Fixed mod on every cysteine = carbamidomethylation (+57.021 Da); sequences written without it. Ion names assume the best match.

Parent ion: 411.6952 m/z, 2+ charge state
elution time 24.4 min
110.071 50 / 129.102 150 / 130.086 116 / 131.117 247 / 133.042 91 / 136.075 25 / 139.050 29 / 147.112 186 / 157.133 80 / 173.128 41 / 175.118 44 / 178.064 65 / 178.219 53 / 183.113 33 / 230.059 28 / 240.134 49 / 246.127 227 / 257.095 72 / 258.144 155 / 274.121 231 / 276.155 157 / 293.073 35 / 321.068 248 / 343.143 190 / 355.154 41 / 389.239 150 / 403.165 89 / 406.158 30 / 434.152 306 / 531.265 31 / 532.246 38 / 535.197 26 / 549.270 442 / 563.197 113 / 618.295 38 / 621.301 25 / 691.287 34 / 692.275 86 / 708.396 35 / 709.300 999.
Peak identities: {"y1": 147.112, "y5": 549.270, "y6": 709.300, "y6++": 355.154, "b2": 274.121, "y1-H2O": 129.102, "y1-NH3": 130.086, "y5-NH3": 532.246, "y6-H2O": 691.287, "y6-NH3": 692.275, "a2": 246.127, "internal TPM[Oxidation]G": 403.165, "C(cam) immonium": 133.042}
Rank 1: ICTPM[Oxidation]GK (95%)
Modifications: oxidation on M5 | Chemical formula: C33H59N9O11S2 | Monoisotopic mass: 821.3775 Da | Share of listed intensity explained: 54% | Bond coverage: 3 of 6 | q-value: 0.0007 | Protein match: Prokineticin-2 (PROK2, Q9HC23) | Position in protein: 57-63 | Observed mass: 821.376 Da | Order not shown by the fragments: T3-G6

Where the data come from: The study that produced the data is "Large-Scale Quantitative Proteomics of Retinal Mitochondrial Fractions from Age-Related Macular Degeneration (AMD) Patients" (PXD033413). The sample was taken from Homo sapiens. Conditions of this sample: material: retinal pigment epithelium, organelle-enriched fraction; clinical group: no AMD (Minnesota Grading System stage 1). Protease used: trypsin. Data were collected on Orbitrap Fusion Lumos.